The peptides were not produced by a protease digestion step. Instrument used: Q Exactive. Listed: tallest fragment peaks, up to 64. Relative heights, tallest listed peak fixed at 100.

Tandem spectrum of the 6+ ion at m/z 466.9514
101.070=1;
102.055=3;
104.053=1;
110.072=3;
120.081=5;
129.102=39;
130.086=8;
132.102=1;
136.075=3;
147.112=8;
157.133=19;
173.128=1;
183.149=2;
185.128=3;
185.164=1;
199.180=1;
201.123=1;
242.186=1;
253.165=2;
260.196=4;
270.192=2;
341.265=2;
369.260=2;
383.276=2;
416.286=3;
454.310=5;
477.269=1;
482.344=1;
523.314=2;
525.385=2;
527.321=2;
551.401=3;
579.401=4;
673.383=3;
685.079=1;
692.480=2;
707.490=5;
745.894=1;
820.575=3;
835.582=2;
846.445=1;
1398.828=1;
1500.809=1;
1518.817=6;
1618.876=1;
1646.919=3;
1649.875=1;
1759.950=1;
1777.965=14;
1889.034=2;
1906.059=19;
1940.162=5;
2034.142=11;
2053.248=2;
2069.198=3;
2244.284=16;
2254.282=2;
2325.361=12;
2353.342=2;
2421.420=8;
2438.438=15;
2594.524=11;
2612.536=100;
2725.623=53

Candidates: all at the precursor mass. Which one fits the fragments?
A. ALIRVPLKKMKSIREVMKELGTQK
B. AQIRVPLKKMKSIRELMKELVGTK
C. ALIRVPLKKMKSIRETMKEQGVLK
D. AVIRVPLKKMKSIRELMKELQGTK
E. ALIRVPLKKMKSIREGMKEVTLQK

ALIRVPLKKMKSIRETMKEQGVLK, listed as C.

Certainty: secure
Peak annotations:
2612.536  y22
2725.623  y23
129.102  y1-18
157.133  a2
1906.059  y16
2244.284  y19
2438.438  b21
1777.965  y15
2325.361  y20-18
2594.524  y22-18
2034.142  y17
130.086  y1-17
147.112  y1
1518.817  y13
454.310  b4
260.196  y2
185.128  b2
1646.919  y14
673.383  y6
416.286  y4
102.055  imm. E
369.260  internal-IRV
270.192  internal-IR
1889.034  y16-17
527.321  y5-17
383.276  internal-LIR
104.053  imm. M
242.186  y2-18
1398.828  parent^2+
173.128  internal-SI-28
482.344  internal-LIRV
1500.809  y13-18
201.123  internal-SI
101.070  imm. Q
1759.950  y15-18